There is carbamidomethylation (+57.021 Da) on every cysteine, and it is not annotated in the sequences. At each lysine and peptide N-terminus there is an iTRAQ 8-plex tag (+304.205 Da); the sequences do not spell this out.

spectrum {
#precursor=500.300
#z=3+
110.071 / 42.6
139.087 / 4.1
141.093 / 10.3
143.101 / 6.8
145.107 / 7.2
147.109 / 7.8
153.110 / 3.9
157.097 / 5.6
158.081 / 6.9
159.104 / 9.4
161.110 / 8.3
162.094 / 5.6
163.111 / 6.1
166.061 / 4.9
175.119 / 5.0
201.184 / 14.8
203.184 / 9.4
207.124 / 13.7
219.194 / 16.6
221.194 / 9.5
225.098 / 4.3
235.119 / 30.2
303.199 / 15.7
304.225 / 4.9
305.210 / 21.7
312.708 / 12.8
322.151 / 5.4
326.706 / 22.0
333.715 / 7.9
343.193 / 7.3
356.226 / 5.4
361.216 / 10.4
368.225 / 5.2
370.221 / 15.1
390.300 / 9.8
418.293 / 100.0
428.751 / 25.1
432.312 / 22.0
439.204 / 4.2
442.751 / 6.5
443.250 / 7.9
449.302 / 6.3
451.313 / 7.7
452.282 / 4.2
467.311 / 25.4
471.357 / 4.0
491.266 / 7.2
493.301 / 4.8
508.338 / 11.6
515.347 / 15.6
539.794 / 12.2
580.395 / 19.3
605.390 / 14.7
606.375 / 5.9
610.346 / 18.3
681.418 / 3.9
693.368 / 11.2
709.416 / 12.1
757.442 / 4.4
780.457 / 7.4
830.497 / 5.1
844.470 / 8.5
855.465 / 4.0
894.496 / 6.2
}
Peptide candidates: {"FTGVANPGK": "90%"}
Elemental formula: C54[13C]14H111N17[15N]2O18; Share of listed intensity explained: 16%; Backbone bonds with an ion: 7 of 8; Source protein: T-complex protein 1 subunit delta (PTTT1_LOCUS32567, A0A8J9TGA2); Order taken from the database: T2-G3
Peaks accounted for: 303.199: y3++, 305.210: cleaved tag, 451.313: y1+, 452.282: b1+, 508.338: y2+, 605.390: y3+, 610.346: b3+, 681.418: a4+, 709.416: b4+, 780.457: b5+, 894.496: b6+

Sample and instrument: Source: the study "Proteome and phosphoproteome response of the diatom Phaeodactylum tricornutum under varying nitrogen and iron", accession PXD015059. The analysed material came from Phaeodactylum tricornutum. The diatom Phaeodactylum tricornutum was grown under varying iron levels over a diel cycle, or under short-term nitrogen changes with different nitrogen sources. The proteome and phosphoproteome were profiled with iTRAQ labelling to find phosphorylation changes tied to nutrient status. Recorded for this sample: material: cells. The peptides result from digestion with trypsin. Measurements were performed with LTQ Orbitrap Velos as the instrument.